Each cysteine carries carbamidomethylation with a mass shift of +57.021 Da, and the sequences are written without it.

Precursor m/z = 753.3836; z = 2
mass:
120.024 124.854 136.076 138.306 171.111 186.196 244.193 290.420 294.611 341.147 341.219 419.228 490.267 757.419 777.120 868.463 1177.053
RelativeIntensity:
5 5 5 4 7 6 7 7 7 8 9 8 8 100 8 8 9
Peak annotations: {"419.228": "y4", "490.267": "y5", "757.419": "y8", "171.111": "b2", "868.463": "y9-NH3", "136.076": "imm Y"}
Interpretation: VAGTEYQPAVASANK
Chance of being right: 90%
Other possibilities: none found
Theoretical neutral mass: 1504.7522 Da
Precursor mass error: +0.3 ppm
Share of listed intensity explained: 64%
Measured neutral mass: 1504.753 Da

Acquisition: Species listed for the study: Spodoptera frugiperda and Trichoplusia ni. Digestion was done with trypsin. Charge deconvolution was applied to those fragments whose charge was readable.